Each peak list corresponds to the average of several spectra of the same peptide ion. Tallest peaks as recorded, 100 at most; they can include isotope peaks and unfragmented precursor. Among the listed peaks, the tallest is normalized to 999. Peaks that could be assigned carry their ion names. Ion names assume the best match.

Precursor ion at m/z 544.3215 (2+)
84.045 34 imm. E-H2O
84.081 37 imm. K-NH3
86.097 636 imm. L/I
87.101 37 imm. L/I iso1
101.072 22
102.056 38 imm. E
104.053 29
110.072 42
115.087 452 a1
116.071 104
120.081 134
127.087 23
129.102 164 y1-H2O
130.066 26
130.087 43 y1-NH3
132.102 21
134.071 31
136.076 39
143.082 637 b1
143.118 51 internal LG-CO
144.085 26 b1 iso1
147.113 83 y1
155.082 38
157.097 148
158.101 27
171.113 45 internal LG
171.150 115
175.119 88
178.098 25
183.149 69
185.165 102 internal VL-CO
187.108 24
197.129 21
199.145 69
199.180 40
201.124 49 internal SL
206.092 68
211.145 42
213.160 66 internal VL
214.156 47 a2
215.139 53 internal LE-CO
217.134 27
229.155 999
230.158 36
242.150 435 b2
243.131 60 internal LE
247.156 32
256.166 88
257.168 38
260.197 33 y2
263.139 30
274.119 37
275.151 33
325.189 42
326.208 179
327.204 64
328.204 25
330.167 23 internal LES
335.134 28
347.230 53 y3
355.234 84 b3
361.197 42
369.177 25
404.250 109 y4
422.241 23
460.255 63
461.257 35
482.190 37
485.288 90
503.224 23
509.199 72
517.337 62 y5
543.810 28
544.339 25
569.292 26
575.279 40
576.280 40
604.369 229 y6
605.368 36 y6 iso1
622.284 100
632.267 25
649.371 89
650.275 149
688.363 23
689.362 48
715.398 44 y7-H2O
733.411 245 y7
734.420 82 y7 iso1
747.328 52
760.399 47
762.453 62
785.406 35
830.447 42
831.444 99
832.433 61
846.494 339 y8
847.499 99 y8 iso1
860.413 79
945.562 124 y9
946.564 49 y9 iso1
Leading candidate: (+43.01)-VVLESLGSIK (99%)
PTMs: carbamylation on the N-terminus
Chemical formula: C48H86N12O16
Monoisotopic mass: 1086.6285 Da
Intensity explained: 52%
Organism: Escherichia coli
Order not shown by the fragments: none

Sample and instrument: The analysed material came from Escherichia coli. The peptide ions were fragmented by HCD.